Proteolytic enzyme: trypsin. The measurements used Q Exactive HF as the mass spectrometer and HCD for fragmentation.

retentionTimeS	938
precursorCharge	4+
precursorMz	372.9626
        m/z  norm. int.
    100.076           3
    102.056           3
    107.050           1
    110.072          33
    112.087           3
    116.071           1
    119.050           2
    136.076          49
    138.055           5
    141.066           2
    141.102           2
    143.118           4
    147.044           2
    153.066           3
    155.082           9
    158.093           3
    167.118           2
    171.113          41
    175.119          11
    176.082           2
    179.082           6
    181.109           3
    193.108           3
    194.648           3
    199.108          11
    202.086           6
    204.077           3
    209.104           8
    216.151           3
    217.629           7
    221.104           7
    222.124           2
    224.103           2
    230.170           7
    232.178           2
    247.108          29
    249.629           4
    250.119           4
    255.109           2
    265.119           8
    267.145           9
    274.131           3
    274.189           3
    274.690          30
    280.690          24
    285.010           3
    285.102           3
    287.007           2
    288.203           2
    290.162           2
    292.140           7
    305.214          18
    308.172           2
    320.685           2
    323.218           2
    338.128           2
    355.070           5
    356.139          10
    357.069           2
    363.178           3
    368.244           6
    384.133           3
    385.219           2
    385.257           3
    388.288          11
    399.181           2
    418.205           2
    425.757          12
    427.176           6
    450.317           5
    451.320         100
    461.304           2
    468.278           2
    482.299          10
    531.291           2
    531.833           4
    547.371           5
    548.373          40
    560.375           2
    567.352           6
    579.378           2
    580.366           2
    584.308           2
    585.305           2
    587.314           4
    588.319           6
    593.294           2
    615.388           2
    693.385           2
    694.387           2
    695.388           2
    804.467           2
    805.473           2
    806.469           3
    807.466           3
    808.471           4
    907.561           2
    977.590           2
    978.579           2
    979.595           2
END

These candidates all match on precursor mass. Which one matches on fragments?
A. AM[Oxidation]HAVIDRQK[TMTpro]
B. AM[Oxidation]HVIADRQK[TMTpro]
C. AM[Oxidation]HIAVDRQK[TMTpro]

A: AM[Oxidation]HAVIDRQK[TMTpro].

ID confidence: confident, 99%
Peak identities: y1 at 451.320, y2 at 579.378, y3++ at 368.244, y4++ at 425.757, y5++ at 482.299, y6++ at 531.833, y7++ at 567.352, b3 at 356.139, b4 at 427.176, b2-CH4SO at 155.082, b3-CH4SO at 292.140, b3-H2O at 338.128, b4-CH4SO at 363.178, a4 at 399.181, int HAV at 308.172, int IDR at 385.219, imm(H) at 110.072, imm(R-NH3) at 112.087, intact tag at 305.214